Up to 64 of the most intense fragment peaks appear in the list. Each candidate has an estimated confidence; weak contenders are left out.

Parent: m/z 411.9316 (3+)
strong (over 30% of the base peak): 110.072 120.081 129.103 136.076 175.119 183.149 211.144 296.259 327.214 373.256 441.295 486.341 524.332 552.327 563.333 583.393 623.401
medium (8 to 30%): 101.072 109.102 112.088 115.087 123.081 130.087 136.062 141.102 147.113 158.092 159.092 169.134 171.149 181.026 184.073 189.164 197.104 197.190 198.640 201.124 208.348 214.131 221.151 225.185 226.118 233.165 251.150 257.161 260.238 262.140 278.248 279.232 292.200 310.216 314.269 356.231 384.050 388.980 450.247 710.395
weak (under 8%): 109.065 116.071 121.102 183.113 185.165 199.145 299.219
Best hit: GRLPQVPIVVR 0.99
Elemental formula: C56H100N18O13
Calculated mass: 1232.7717 Da
Explained intensity: 35%
Cleavages seen: 7 of 10
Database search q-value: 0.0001
Neutral mass: 1232.773 Da
Peak annotations: immonium Q 101.072, immonium R-NH3 112.088, y1-NH3 158.092, y1 175.119, b2-NH3 197.104, b2 214.131, y2-NH3 257.161, y5²⁺ 292.200, a3 299.219, b3 327.214, y3-NH3 356.231, y3 373.256, y4 486.341, a5 524.332, b5 552.327, y5 583.393

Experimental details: Sampled organism(s): Neurospora crassa. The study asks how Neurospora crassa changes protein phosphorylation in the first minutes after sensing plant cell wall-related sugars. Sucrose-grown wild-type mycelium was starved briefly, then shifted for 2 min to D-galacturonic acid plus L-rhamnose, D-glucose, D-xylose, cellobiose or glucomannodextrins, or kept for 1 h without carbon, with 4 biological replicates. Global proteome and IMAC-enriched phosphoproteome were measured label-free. Protein digestion was performed with trypsin. Which instrument? Q Exactive.